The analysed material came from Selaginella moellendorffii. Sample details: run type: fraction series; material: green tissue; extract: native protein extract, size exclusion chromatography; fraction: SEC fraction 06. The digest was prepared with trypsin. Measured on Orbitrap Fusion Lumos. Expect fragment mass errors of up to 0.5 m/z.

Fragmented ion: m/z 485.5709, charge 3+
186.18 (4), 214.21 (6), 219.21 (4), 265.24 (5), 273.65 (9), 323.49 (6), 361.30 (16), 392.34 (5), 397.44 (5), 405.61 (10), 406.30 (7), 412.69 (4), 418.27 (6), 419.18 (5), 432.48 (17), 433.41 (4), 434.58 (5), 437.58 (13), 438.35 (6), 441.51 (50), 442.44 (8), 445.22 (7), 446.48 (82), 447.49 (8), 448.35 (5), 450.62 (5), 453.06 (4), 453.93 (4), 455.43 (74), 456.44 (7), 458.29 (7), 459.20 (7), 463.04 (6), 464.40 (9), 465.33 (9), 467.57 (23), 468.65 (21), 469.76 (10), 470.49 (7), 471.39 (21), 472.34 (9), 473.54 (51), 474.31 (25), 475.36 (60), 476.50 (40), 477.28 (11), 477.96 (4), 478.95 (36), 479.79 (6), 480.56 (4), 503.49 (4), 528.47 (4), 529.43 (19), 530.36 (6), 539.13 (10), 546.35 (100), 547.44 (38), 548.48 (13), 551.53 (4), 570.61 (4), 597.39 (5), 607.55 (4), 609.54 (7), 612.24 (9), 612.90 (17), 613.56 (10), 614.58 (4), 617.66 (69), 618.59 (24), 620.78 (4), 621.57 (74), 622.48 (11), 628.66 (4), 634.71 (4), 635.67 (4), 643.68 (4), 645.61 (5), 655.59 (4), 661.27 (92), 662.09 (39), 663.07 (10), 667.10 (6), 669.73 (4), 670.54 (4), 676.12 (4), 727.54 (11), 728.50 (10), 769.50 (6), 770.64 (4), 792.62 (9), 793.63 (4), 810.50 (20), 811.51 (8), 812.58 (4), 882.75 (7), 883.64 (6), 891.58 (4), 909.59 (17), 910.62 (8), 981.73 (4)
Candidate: NVIHGSDSVANGER (near certain)
Modified residues: none
Monoisotopic mass: 1453.6910 Da
Explained intensity: 31%
Cleavages seen: 6 of 13
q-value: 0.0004
Annotation:
m/z 361.30: y3
m/z 475.36: y4
m/z 546.35: y5
m/z 621.57: y12^2
m/z 214.21: b2
m/z 464.40: b4
m/z 810.50: b8
m/z 909.59: b9
m/z 455.43: b9^2
m/z 529.43: y5-NH3
m/z 891.58: b9-H2O
m/z 186.18: a2
m/z 530.36: y5-NH3 isotope
m/z 547.44: y5 isotope
m/z 811.51: b8 isotope
m/z 910.62: b9 isotope